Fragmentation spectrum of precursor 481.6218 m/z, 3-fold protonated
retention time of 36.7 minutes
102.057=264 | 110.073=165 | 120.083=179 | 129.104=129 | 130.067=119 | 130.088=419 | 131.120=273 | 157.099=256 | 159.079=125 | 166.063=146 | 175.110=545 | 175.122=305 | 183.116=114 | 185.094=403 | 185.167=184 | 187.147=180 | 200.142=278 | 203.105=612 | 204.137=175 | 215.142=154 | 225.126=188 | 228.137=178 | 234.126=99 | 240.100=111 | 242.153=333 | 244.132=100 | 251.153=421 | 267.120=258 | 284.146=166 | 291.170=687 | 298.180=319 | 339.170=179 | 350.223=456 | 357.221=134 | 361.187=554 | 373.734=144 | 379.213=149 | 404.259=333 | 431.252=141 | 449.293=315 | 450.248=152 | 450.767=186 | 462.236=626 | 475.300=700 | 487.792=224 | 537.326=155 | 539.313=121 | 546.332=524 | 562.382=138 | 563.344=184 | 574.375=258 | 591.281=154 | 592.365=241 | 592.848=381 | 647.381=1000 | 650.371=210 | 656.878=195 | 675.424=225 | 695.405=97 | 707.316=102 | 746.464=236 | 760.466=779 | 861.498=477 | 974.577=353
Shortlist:
- IQQVIDATVATKR: 99%
Modified residues: none
Formula: C62H111N19O20
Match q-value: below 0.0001
Order not fixed by the main ion series: I1-Q2, A10-K12
Peak identities:
102.057=264 [n/a] | 110.073=165 [n/a] | 120.083=179 [n/a] | 129.104=129 [n/a] | 130.067=119 [n/a] | 130.088=419 [n/a] | 131.120=273 [n/a] | 157.099=256 [n/a] | 159.079=125 [n/a] | 166.063=146 [n/a] | 175.110=545 [n/a] | 175.122=305 [y1] | 183.116=114 [n/a] | 185.094=403 [n/a] | 185.167=184 [n/a] | 187.147=180 [n/a] | 200.142=278 [n/a] | 203.105=612 [n/a] | 204.137=175 [n/a] | 215.142=154 [n/a] | 225.126=188 [b2-NH3] | 228.137=178 [n/a] | 234.126=99 [n/a] | 240.100=111 [n/a] | 242.153=333 [b2] | 244.132=100 [n/a] | 251.153=421 [n/a] | 267.120=258 [n/a] | 284.146=166 [n/a] | 291.170=687 [n/a] | 298.180=319 [n/a] | 339.170=179 [n/a] | 350.223=456 [n/a] | 357.221=134 [n/a] | 361.187=554 [n/a] | 373.734=144 [y7(2+)] | 379.213=149 [n/a] | 404.259=333 [n/a] | 431.252=141 [y8(2+)] | 449.293=315 [n/a] | 450.248=152 [n/a] | 450.767=186 [n/a] | 462.236=626 [n/a] | 475.300=700 [y4] | 487.792=224 [y9(2+)] | 537.326=155 [y10(2+)] | 539.313=121 [n/a] | 546.332=524 [n/a] | 562.382=138 [n/a] | 563.344=184 [n/a] | 574.375=258 [y5] | 591.281=154 [n/a] | 592.365=241 [n/a] | 592.848=381 [y11-NH3(2+)] | 647.381=1000 [n/a] | 650.371=210 [n/a] | 656.878=195 [y12-NH3(2+)] | 675.424=225 [y6] | 695.405=97 [n/a] | 707.316=102 [n/a] | 746.464=236 [y7] | 760.466=779 [n/a] | 861.498=477 [y8] | 974.577=353 [y9]
Likely also present: IHVVLGNDETGER, charge 3, m/z 480.25; its peaks: b2 251.153 | b3 350.223 | y3 361.187 | b4 449.293 | y4 462.236 | b5 562.382 | y5 591.281

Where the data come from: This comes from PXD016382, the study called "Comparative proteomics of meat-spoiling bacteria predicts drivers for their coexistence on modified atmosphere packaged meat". Experimental condition: material: bacterial cells; medium: meat simulation medium; time: exponential growth phase. Cleavage enzyme: trypsin. The instrument in this experiment was Q Exactive HF-X; ions were fragmented by HCD.